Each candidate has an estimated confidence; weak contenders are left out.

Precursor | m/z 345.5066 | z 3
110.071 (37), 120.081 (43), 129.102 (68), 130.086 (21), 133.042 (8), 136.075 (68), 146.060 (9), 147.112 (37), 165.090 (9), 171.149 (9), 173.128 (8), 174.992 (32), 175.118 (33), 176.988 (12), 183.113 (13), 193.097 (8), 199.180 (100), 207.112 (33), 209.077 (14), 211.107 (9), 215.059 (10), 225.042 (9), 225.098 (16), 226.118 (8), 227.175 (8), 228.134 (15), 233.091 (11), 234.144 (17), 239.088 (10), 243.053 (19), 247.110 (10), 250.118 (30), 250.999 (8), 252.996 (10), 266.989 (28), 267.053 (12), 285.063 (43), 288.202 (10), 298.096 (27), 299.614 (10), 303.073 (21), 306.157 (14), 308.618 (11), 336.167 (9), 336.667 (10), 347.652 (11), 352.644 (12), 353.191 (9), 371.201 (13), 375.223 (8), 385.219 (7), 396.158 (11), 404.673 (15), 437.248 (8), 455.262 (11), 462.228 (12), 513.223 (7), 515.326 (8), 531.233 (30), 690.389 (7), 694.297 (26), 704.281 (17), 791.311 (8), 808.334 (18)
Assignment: LINYC[Carbamidomethyl]HSK, probability 99%
Chemical formula: C45H71N13O13S
Mass error: -3.4 ppm
Intensity explained: 43%
Backbone bonds with an ion: 6 of 7
Order not shown by the fragments: none
Peaks accounted for: H immonium 110.07; y1-H2O 129.10; y1-NH3 130.09; C(cam) immonium 133.04; Y immonium 136.08; y1 147.11; a2 199.18; b2 227.18; y2 234.14; y5^2 347.65; y3-H2O 353.19; y3 371.20; y6-NH3^2 396.16; y6^2 404.67; y4-H2O 513.22; y4 531.23; y5 694.30; y6-NH3 791.31; y6 808.33

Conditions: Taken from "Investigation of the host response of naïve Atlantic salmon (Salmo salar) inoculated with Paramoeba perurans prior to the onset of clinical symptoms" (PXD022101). The sample under study is from Salmo salar. Enzyme used for proteolysis: trypsin. Fragmentation: HCD; instrument: Q Exactive.